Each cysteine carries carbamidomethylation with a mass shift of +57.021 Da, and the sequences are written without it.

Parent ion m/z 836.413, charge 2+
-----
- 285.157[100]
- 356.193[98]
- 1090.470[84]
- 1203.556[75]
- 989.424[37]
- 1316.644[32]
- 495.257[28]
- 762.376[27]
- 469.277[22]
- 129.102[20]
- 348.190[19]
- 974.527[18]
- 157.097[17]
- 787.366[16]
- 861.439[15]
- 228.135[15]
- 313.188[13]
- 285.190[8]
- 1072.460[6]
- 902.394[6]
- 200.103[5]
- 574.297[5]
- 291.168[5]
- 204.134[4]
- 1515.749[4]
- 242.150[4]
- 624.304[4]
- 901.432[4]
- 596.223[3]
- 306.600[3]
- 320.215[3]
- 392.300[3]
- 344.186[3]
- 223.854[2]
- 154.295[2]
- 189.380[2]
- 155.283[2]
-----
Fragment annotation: y2+ +GK 204.134; y3+ +S 291.168; y4+ +G 348.190; y5+ +F 495.257; y6+ +E 624.304; y7+ +Y 787.366; y8+ +D 902.394; y9+ +S 989.424; y10+ +T 1090.470; y11+ +L 1203.556; y12+ +I 1316.644; y15+ +AGA 1515.749; b1+ +(carb)-I 157.097; b2+ +A 228.135; b3+ +G 285.157; b4+ +A 356.193; b5+ +I 469.277; y10-H2O+ 1072.460; a1+ 129.102; internal AGA 200.103; internal GAI 242.150; internal AGAI 313.188
Sequence: (carb)-IAGAILTSDYEFGSGK
Chance of being right: 90%
Modified residues: carbamylation on the N-terminus | Formula: C74H114N18O26 | Theoretical neutral mass: 1670.8152 Da | Backbone bonds with an ion: 14 of 15 | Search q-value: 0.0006 | Protein: ATP synthase subunit gamma (LOC113503155, A0A7E5WKB5) | Taxon: Trichoplusia ni

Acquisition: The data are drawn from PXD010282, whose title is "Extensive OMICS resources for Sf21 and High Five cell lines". The study's record names Spodoptera frugiperda and Trichoplusia ni. Sample details: strain: High Five; material: cells; extract: tryptic peptides, high pH reversed-phase prefractionated; method: MaxQuant Andromeda peak list, HCD FTMS. Digested with trypsin. Where isotope peaks gave a fragment's charge, it was converted to its singly charged m/z.